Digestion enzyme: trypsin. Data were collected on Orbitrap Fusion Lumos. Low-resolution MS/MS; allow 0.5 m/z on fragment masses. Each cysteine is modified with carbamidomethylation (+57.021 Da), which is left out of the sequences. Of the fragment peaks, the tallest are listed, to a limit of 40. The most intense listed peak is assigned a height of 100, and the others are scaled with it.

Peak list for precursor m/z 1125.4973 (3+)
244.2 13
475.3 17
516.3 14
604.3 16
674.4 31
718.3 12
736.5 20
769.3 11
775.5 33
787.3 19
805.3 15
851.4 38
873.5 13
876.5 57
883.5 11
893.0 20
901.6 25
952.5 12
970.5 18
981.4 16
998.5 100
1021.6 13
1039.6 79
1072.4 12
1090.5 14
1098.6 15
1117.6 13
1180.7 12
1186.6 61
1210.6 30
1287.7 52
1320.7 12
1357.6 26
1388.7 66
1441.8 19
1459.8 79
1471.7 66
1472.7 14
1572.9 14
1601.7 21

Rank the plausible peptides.
KADNCFDFPDFDENSIATTFYTTGTTGNPK (99%)

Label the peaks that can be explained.
y2+	244.2
y5+	516.3
y7+	674.4
y8+	775.5
y9+	876.5
y10+	1039.6
y11+	1186.6
y12+	1287.7
y13+	1388.7
y14+	1459.8
y15+	1572.9
y15++	787.3
b6+	736.5
b7+	851.4
b8+	998.5
b10+	1210.6
b11+	1357.6
b13+	1601.7
y10-H2O+	1021.6
y14-H2O+	1441.8
b6-H2O+	718.3
b8-NH3+	981.4
b15-H2O++	893.0
b26-H2O++	1471.7
a8+	970.5